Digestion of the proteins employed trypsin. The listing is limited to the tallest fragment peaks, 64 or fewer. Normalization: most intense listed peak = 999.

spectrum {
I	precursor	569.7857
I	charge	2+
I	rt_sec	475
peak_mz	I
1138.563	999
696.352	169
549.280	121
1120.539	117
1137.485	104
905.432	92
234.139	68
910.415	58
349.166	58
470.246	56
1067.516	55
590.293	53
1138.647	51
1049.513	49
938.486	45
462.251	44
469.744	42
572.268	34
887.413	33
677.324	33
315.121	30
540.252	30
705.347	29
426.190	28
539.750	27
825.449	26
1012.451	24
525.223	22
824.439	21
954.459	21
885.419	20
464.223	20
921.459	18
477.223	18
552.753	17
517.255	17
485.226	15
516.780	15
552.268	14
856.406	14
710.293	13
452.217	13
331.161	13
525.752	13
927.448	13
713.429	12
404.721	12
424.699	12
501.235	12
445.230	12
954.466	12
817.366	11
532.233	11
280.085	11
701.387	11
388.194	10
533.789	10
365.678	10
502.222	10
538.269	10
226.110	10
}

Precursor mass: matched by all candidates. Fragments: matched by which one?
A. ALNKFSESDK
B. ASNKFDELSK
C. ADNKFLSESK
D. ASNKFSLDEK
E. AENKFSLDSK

Option E. Matched ions (b and y): 3 for A, 2 for B, 2 for C, 1 for D and 11 for E.

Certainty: secure, 99%
Marked peaks: 234.14 is y2; 315.12 is b3; 331.16 is y3-H2O; 349.17 is y3; 426.19 is b4-NH3; 445.23 is y4-NH3; 462.25 is y4; 469.74 is y8(2+); 525.75 is y9-NH3(2+); 549.28 is y5; 572.27 is b5-H2O; 590.29 is b5; 677.32 is b6; 696.35 is y6; 824.44 is y7; 887.41 is b8-H2O; 905.43 is b8; 921.46 is y8-NH3; 938.49 is y8; 1049.51 is y9-H2O; 1067.52 is y9; 1138.56 is p